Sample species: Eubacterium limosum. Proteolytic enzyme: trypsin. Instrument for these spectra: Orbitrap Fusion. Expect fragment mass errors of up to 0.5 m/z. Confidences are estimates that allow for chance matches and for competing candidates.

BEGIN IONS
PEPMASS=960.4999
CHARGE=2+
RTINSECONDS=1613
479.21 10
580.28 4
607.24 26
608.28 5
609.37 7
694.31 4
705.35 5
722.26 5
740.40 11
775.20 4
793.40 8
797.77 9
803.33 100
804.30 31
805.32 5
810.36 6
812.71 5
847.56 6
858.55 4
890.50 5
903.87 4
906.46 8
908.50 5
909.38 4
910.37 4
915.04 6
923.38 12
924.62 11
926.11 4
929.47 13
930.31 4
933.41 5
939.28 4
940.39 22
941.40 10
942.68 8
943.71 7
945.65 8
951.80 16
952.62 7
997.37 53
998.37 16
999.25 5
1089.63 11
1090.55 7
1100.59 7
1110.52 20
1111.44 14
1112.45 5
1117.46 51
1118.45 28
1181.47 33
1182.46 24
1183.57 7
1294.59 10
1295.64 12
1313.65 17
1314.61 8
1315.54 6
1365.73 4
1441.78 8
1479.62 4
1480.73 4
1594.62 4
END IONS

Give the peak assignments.
m/z 479.21: y4
m/z 607.24: y6
m/z 803.33: y8
m/z 940.39: y9
m/z 997.37: y10
m/z 1110.52: y11
m/z 1181.47: y12
m/z 1294.59: y13
m/z 1365.73: y14
m/z 1479.62: y16
m/z 740.40: y16²⁺
m/z 797.77: y17²⁺
m/z 903.87: y19²⁺
m/z 810.36: b9
m/z 1117.46: b12
m/z 1313.65: b14
m/z 1441.78: b16
m/z 609.37: b7-NH3
m/z 722.26: b8-NH3
m/z 793.40: b9-NH3
m/z 906.46: b10-NH3
m/z 1100.59: b12-NH3
m/z 1295.64: b14-H2O
m/z 1089.63: a12
m/z 923.38: b10 or y9-NH3
m/z 804.30: y8 isotope
m/z 941.40: y9 isotope
m/z 998.37: y10 isotope
m/z 1111.44: y11 isotope
m/z 1118.45: b12 isotope
m/z 1182.46: y12 isotope
m/z 1314.61: b14 isotope
m/z 1480.73: y16 isotope

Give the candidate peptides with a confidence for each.
  LNVNGGAIALGHPVGASGC[Carbamidomethyl]R [0.99]

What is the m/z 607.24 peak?
The ion y6 accounts for m/z 607.24: the last 6 residues (GASGCR), charge 1+.

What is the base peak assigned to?
That peak, m/z 803.33, is y8: the last 8 residues (PVGASGCR), charge 1+.

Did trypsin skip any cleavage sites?
No.